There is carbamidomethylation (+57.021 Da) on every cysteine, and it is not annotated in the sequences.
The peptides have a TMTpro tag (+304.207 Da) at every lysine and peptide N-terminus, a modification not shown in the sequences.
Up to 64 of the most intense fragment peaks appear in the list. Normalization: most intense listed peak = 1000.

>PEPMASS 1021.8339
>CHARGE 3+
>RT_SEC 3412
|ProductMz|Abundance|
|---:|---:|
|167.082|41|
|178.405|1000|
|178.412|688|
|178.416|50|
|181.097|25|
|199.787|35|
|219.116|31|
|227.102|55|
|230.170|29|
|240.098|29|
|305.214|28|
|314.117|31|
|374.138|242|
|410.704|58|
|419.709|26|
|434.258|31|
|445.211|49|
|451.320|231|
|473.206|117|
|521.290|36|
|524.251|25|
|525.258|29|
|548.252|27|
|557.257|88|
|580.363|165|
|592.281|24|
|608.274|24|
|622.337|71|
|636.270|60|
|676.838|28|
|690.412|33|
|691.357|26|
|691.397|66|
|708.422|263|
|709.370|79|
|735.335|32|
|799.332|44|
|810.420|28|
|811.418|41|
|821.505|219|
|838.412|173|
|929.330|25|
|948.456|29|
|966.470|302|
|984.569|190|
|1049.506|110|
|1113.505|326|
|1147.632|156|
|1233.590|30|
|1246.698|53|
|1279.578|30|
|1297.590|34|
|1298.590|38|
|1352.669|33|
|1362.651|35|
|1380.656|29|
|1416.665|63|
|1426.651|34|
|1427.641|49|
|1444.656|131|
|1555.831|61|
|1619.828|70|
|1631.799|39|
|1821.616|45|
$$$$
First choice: ESTSEQM[Oxidation]PSFPEM[Oxidation]VYYIQEK
Certainty: 99%
Modifications: oxidation on M7 and oxidation on M13
Mass error: +1.6 ppm
Matched intensity: 59%
Cleavages seen: 16 of 19
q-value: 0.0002
From protein: Proteasome adapter and scaffold protein ECM29 (ECPAS, Q5VYK3)
Organism: Homo sapiens
Stretches of unproven order: P8-S9, P11-M13
Ions assigned: 227.102 [int. PE] | 305.214 [intact tag] | 374.138 [int. PEM[Oxidation]] | 434.258 [b1] | 451.320 [y1] | 473.206 [int. PEM[Oxidation]V] | 521.290 [b2] | 580.363 [y2] | 622.337 [b3] | 636.270 [int. PEM[Oxidation]VY] | 690.412 [y3-H2O] | 691.357 [b4-H2O] | 691.397 [y3-NH3] | 708.422 [y3] | 709.370 [b4] | 799.332 [int. PEM[Oxidation]VYY] | 810.420 [y10 2+] | 821.505 [y4] | 838.412 [b5] | 948.456 [b6-H2O] | 966.470 [b6] | 984.569 [y5] | 1049.506 [y14 2+] | 1113.505 [b7] | 1147.632 [y6] | 1233.590 [b9-CH4SO] | 1246.698 [y7] | 1279.578 [b9-H2O] | 1297.590 [b9] | 1298.590 [b9 isotope] | 1380.656 [b10-CH4SO] | 1416.665 [a10] | 1426.651 [b10-H2O] | 1427.641 [b10-NH3] | 1444.656 [b10] | 1555.831 [y10-CH4SO] | 1619.828 [y10]

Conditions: The sample was obtained from Homo sapiens. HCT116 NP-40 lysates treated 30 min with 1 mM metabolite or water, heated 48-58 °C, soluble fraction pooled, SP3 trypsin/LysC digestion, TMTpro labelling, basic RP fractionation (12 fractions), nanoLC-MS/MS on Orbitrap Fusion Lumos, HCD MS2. The protease here was trypsin. Measured on Orbitrap Fusion Lumos (HCD).